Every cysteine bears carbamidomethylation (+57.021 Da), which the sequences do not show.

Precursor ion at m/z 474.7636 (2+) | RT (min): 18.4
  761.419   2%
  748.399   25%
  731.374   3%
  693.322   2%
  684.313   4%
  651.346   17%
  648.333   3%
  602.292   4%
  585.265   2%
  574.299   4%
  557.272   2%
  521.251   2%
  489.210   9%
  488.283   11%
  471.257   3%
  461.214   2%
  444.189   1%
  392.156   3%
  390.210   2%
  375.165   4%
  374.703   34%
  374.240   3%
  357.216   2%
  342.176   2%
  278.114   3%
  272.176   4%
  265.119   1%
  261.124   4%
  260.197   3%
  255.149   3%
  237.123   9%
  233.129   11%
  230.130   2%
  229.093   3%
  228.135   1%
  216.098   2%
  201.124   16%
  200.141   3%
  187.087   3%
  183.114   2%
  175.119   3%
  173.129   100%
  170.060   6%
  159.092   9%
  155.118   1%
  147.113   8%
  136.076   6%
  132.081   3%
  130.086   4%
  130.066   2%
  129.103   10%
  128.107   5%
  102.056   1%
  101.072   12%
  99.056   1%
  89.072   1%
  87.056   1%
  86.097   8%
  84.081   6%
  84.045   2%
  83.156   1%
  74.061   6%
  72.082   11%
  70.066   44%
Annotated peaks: 147.113 y1 +K, 260.197 y2 +L, 374.240 y3 +N, 488.283 y4 +N, 651.346 y5 +Y, 748.399 y6 +P, 374.703 y6^2+, 201.124 b2 +TV, 129.103 y1-H2O, 130.086 y1-NH3, 357.216 y3-NH3, 471.257 y4-NH3, 731.374 y6-NH3, 183.114 b2-H2O, 557.272 b5-H2O, 74.061 a1, 173.129 a2, 200.141 internal NL-CO, 228.135 internal NL, 229.093 internal NN, 233.129 internal PY-CO, 261.124 internal PY, 278.114 internal YN, 342.176 internal NNL, 375.165 internal PYN, 392.156 internal YNN, 489.210 internal PYNN, 602.292 internal PYNNL, 70.066 P immonium, 72.082 V immonium, 84.081 K-NH3 immonium, 86.097 L/I immonium, 87.056 N immonium, 136.076 Y immonium
Peptide call: TVPYNNLK, probability 99%
Modifications: none
Theoretical neutral mass: 947.5076 Da
Precursor mass error: +5.3 ppm
Matched intensity: 79%
Bonds covered: 6 of 7
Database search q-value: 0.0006
Order not shown by the fragments: T1-V2

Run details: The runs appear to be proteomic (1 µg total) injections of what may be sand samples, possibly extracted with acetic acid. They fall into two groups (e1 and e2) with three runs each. The sample was digested using trypsin. Fragmentation was carried out by HCD.